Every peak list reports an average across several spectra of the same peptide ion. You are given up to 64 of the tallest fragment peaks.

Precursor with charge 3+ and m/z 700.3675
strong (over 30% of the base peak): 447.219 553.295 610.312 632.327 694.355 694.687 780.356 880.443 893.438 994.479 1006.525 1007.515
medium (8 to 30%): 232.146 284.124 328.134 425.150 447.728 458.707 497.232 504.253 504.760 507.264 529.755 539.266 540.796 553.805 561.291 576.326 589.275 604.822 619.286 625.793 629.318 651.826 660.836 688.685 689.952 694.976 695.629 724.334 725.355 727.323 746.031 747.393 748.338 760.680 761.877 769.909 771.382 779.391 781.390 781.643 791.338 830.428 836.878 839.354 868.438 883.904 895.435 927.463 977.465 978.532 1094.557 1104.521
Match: RNPEPEGILVNTFASLEGR (near certain, 99%)
Modifications: none | Calculated mass: 2098.0807 Da | Explained intensity: 58% | Cleavages seen: 9 of 18 | Stretches of unproven order: R1-E4, P5-G7, S15-R19
Labelled peaks: 284.124 = internal PEG, 447.219 = b8²⁺, 447.728 = b8²⁺ 13C, 497.232 = b4, 553.295 = b10²⁺, 553.805 = b10²⁺ 13C, 561.291 = y5, 610.312 = b11²⁺, 632.327 = y6, 651.826 = b12-H2O²⁺, 660.836 = b12²⁺, 694.355 = precursor-H2O³⁺, 694.687 = precursor-NH3³⁺, 725.355 = b13-H2O²⁺, 769.909 = b14²⁺, 779.391 = y7, 780.356 = b7, 880.443 = y8, 893.438 = b8, 977.465 = y9-NH3, 978.532 = a9, 994.479 = y9, 1006.525 = b9

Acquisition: The specimen is from Zea mays. Precursors were fragmented using CID.